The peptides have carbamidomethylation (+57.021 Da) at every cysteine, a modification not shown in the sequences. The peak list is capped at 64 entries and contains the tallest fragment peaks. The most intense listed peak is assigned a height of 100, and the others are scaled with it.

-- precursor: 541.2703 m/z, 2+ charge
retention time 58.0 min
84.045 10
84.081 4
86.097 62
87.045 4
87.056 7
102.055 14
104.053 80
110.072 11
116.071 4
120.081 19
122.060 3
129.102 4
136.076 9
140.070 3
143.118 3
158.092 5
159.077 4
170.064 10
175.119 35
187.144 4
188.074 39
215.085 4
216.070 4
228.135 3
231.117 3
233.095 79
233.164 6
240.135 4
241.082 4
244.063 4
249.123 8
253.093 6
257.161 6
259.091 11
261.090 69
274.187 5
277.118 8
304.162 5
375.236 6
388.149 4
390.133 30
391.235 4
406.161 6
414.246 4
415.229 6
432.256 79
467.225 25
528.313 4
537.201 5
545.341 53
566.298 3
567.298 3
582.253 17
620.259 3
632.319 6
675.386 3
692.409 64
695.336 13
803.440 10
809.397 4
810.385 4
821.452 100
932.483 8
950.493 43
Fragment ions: 175.119 = y1 +R; 274.187 = y2 +V; 375.236 = y3 +T; 432.256 = y4 +G; 545.341 = y5 +I; 692.409 = y6 +F; 821.452 = y7 +E; 950.493 = y8 +E; 261.090 = b2 +ME; 390.133 = b3 +E; 537.201 = b4 +F; 158.092 = y1-17; 257.161 = y2-17; 414.246 = y4-18; 415.229 = y4-17; 528.313 = y5-17; 675.386 = y6-17; 803.440 = y7-18; 932.483 = y8-18; 233.095 = a2; 159.077 = internal-GT; 241.082 = internal-EE-18; 249.123 = internal-EF-28; 259.091 = internal-EE; 277.118 = internal-EF; 388.149 = internal-EEF-18; 406.161 = internal-EEF; 84.045 = imm E-18; 86.097 = imm L/I; 102.055 = imm E; 104.053 = imm M; 120.081 = imm F
Assignment: MEEFIGTVR
Estimated confidence: 0.99
Molecular formula: C47H76N12O15S | Calculated mass: 1080.5274 Da | Mass error: -1.2 ppm | Share of listed intensity explained: 78% | Bond coverage: 8 of 8 | Source protein: Son of sevenless homolog 1 (SOS1, Q07889) | Position in protein: 714-722 | Species: Homo sapiens

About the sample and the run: The sample was obtained from Homo sapiens. Sample details: material: cells; genotype: EGFR S1039A; treatment: EGF; extract: EGFR immunoprecipitate; method: AP-MS, Q Exactive. Proteins were cut into peptides with trypsin. Fragmentation type: HCD.